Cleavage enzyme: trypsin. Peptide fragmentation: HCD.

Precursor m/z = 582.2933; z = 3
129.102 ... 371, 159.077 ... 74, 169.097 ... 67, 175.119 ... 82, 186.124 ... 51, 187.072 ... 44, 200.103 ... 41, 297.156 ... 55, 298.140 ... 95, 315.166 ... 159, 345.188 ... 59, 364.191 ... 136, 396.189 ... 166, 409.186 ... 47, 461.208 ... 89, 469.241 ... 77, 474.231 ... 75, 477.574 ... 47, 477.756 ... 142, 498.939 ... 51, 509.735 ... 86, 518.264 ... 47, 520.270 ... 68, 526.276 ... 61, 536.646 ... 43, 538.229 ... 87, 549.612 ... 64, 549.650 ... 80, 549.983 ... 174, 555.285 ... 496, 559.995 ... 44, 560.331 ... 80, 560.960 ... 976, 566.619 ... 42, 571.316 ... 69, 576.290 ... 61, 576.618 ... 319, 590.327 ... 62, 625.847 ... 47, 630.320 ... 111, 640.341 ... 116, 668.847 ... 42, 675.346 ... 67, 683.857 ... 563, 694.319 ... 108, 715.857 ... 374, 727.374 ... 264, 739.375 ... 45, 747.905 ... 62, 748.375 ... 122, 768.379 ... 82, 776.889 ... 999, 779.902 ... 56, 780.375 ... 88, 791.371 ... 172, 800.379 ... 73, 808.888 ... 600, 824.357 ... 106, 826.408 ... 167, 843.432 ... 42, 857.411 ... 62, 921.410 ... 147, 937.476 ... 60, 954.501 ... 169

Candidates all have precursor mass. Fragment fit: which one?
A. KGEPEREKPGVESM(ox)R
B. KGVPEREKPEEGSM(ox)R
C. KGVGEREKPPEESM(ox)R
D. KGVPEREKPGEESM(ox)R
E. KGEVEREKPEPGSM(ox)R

Candidate A. Number of matched b and y ions: 16 for A, 7 for B, 7 for C, 7 for D and 9 for E.

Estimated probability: 0.99
Identified fragments:
175.119: y1+
409.186: y3+
538.229: y4+
694.319: y6+
791.371: y7+
396.189: y7++
715.857: y12++
477.574: y12+++
780.375: y13++
808.888: y14++
186.124: b2+
315.166: b3+
826.408: b7+
954.501: b8+
477.756: b8++
526.276: b9++
668.847: b12++
345.188: y3-CH4SO+
474.231: y4-CH4SO+
630.320: y6-CH4SO+
727.374: y7-CH4SO+
364.191: y7-CH4SO++
683.857: y12-CH4SO++
748.375: y13-CH4SO++
776.889: y14-CH4SO++
800.379: y14-NH3++
169.097: b2-NH3+
297.156: b3-H2O+
298.140: b3-NH3+
937.476: b8-NH3+
469.241: b8-NH3++
560.960: precursor-CH4SO+++
576.290: precursor-H2O+++
576.618: precursor-NH3+++
159.077: int(GE-CO)
187.072: int(GE)
640.341: int(PEREK)